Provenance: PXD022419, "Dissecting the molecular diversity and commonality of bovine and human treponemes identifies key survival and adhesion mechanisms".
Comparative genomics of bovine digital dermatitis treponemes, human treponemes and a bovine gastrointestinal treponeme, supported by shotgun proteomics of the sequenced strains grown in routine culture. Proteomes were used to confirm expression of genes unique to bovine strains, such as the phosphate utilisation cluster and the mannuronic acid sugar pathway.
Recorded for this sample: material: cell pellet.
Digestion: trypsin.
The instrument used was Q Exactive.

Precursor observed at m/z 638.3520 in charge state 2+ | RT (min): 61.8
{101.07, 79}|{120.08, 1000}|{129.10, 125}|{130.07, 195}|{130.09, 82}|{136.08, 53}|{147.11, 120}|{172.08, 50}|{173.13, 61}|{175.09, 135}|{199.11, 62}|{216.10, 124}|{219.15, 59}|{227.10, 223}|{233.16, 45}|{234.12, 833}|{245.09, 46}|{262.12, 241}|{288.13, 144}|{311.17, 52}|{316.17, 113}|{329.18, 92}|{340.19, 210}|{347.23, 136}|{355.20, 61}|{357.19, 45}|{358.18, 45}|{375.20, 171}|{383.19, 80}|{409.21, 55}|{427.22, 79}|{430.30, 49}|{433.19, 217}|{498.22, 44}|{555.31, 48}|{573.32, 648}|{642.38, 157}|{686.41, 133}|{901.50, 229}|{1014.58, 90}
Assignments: imm(F) 120.08; a2+ 234.12; y5+ 573.32; b2+ 262.12; y8+ 901.50; int PE 227.10; int LPE 340.19; b3+ 375.20; y3+ 347.23; y6+ 686.41; y1-H2O+ 129.10; int SQ 216.10; y1+ 147.11; int LSQ 329.18; y9+ 1014.58; y1-NH3+ 130.09; imm(Q) 101.07; int PELS 427.22; int PE-CO 199.11; int LSQ-H2O 311.17; y5-H2O+ 555.31; b2-NH3+ 245.09; b3-H2O+ 357.19; b3-NH3+ 358.18
Candidate: NFLSQLPELSK - firm, 99%
Molecular formula: C58H94N14O18; Calculated monoisotopic mass: 1274.6871 Da; Precursor mass error: +1.9 ppm; Share of listed intensity explained: 76%; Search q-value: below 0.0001; Observed mass: 1274.689 Da; Order not shown by the fragments: N1-F2, S4-Q5, P7-E8, L9-S10